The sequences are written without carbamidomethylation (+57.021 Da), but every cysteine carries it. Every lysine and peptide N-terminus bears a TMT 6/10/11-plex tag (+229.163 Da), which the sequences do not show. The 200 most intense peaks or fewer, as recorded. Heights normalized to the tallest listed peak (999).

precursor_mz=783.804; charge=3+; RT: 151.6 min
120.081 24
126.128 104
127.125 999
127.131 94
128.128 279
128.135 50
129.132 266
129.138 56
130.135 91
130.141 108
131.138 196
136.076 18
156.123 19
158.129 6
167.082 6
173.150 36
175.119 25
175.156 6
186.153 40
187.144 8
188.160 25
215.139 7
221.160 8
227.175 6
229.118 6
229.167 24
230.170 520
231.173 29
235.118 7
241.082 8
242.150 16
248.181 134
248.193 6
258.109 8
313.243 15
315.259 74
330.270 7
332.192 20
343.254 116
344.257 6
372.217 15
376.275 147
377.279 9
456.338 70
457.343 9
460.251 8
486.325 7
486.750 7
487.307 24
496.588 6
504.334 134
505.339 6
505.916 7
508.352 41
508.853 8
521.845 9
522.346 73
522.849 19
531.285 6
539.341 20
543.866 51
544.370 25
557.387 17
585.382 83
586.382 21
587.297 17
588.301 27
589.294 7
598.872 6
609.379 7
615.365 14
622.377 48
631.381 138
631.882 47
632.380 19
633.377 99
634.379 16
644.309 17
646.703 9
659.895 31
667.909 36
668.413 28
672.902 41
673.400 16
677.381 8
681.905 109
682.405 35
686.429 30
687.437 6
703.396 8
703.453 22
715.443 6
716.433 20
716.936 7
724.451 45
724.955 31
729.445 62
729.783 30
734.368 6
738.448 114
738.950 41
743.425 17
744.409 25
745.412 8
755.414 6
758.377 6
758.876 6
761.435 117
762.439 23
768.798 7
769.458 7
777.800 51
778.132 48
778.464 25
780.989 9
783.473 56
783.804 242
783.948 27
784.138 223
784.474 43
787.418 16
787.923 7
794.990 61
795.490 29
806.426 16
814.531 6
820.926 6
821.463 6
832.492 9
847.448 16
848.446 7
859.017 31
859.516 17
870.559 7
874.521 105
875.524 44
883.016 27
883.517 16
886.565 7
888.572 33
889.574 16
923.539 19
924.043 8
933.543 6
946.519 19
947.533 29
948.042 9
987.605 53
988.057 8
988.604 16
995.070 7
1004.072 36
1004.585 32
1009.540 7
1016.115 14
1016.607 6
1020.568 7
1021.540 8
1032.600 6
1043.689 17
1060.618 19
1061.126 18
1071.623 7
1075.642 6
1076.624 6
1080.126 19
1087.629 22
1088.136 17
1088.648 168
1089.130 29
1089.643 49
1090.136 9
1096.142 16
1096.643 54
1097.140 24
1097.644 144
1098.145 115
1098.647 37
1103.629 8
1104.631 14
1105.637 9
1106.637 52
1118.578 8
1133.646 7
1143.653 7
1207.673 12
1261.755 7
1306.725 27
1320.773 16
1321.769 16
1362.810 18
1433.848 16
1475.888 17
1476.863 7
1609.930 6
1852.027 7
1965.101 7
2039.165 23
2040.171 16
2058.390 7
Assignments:
- tag reporter, 127.13
- whole tag, 230.17
- tag reporter, 128.13
- tag reporter, 129.13
- prec(3+), 783.80
- prec(3+)+i, 784.14
- tag reporter, 131.14
- y7, 1088.65
- y1, 376.28
- b6(2+), 631.38
- y2, 504.33
- y4, 761.44
- b1, 343.25
- b8(2+), 738.45
- b7(2+), 681.91
- tag reporter, 130.14
- y5, 874.52
- tag reporter, 126.13
- y3, 633.38
- tag reporter, 127.13
- tag reporter, 130.14
- b3, 585.38
- a1, 315.26
- b5(2+), 522.35
- b2, 456.34
- b8-H2O(2+), 729.45
- b9(2+), 794.99
- tag reporter, 129.14
- y6, 987.61
- prec-H2O(3+), 777.80
- tag reporter, 128.14
- y7+i, 1089.64
- prec-H2O(3+)+i, 778.13
- b6-H2O(2+), 622.38
- b6(2+)+i, 631.88
- y5+i, 875.52
- prec(3+)+2i, 784.47
- b8(2+)+i, 738.95
- b7-H2O(2+), 672.90
- y12(2+), 1004.07
- b7(2+)+i, 682.41
- b10(2+), 859.02
- b4, 686.43
- y11(2+), 947.53
- whole tag+i, 231.17
- b9(2+)+i, 795.49
- y8, 1306.73
- y10(2+), 883.02
- y4-NH3, 744.41
- prec-H2O(3+)+2i, 778.46
- y2-NH3, 487.31
- y4+i, 762.44
- b3+i, 586.38
- b5(2+)+i, 522.85
- b11(2+), 923.54
- b6(2+)+2i, 632.38
- b7, 1362.81
- b10(2+)+i, 859.52
- a3, 557.39
- y4-H2O, 743.43
- b8, 1475.89
- b5, 1043.69
- b7-H2O(2+)+i, 673.40
- y6+i, 988.60
- int ETKW[Dioxidation], 806.43
- y3+i, 634.38
- int LQ, 242.15
- y10(2+)+i, 883.52
- y4-H2O(2+), 372.22
- y3-H2O, 615.37
- b2+i, 457.34
- y9(2+), 832.49
- y11(2+)+i, 948.04
- y1+i, 377.28
- int TL-CO, 187.14
- int TKW[Dioxidation], 677.38
- int QE, 258.11
- b11(2+)+i, 924.04
- y4-NH3+i, 745.41
- y2-H2O, 486.33
- y12-H2O(2+), 995.07
- y7-NH3, 1071.62
- int TL, 215.14
- b6, 1261.76
- y2+i, 505.34
- b4+i, 687.44
- b1+i, 344.26
- int LL, 227.18
Possible sequences:
1. LLETKW[Dioxidation]TLLQEQK - fairly confident, 90%
Elemental formula: C99[13C]12H184N21[15N]3O30; Theoretical neutral mass: 2348.3924 Da; Bonds covered: 12 of 12; Taxon: Homo sapiens; Measured neutral mass: 2348.390 Da; Stretches of unproven order: none

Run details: The material is from Homo sapiens. Experimental condition: material: lung tissue; clinical group: never-smoker lung adenocarcinoma without EGFR or ALK alteration; extract: tryptic peptides, high-pH reversed-phase fraction, global proteome; fraction: 23. Digestion enzyme: trypsin. Which instrument and fragmentation? Q Exactive and HCD.